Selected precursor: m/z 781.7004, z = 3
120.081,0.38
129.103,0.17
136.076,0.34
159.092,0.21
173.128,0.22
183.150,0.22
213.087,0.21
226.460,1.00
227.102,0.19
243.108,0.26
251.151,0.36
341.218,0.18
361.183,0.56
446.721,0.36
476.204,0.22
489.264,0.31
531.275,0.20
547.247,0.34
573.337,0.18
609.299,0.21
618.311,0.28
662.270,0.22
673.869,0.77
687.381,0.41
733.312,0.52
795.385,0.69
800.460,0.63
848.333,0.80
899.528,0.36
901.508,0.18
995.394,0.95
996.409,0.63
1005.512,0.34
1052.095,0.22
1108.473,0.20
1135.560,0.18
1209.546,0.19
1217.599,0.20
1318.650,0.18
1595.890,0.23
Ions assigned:
361.183 → y3 +GER
476.204 → y4 +D
547.247 → y5 +A
662.270 → y6 +D
733.312 → y7 +A
848.333 → y8 +D
995.394 → y9 +F
1108.473 → y10 +L
1209.546 → y11 +T
251.151 → b2 +LH
795.385 → b7
446.721 → b8 2+ +P
1005.512 → b9 +I
618.311 → b11 2+ +ET
1217.599 → b11-H2O
609.299 → b11-H2O 2+
120.081 → imm F
Potential peptides:
1) LHPQDFGPIETLFDADADGER, 0.99
PTMs: none | Formula: C103H151N27O36 | Calculated monoisotopic mass: 2342.0815 Da | Precursor error: -0.9 ppm | Share of listed intensity explained: 48% | Cleavages seen: 13 of 20 | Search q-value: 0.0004

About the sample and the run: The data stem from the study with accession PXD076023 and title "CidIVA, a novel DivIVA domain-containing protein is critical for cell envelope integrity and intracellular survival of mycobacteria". Sample conditions: organism: Mycobacterium smegmatis; material: cell lysate immunoprecipitate; treatment: anti-FLAG pull-down; time: 12 h growth. Proteins were subjected to digestion with trypsin. Peptides were fragmented with HCD and the spectra were recorded on orbitrap.